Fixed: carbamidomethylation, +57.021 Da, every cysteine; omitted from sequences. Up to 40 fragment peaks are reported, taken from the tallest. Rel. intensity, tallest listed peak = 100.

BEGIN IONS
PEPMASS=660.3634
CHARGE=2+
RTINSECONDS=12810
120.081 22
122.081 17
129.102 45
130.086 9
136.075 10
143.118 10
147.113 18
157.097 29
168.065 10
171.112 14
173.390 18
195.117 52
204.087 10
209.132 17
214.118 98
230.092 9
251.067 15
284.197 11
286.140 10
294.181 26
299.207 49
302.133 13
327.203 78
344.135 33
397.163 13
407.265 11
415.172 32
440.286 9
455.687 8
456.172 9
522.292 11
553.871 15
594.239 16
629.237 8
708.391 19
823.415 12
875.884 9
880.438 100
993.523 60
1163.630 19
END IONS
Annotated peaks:
- 147.113: y1
- 294.181: y2
- 407.265: y3
- 522.292: y4
- 708.391: y6
- 823.415: y7
- 880.438: y8
- 993.523: y9
- 1163.630: y11
- 157.097: b1
- 214.118: b2
- 327.203: b3
- 440.286: b4
- 130.086: y1-NH3
- 129.102: a1
- 299.207: a3
- 143.118: int(GL-CO)
- 171.112: int(GL)
- 284.197: int(GLL)
- 286.140: int(LGD)
- 302.133: int(DSV)
- 120.081: imm(F)
Best candidate: (carb)-LGLLGDSVDIFK
Probability correct: 90%
Modifications: carbamylation on the N-terminus | Formula: C60H98N14O19 | Calculated monoisotopic mass: 1318.7133 Da | Precursor mass error: -0.8 ppm | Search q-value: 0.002

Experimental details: Sample details: organism: human gut microbiota; material: fecal microbes (stool). The proteins were cleaved with trypsin. The instrument in this experiment was Orbitrap Fusion; ions were fragmented by HCD.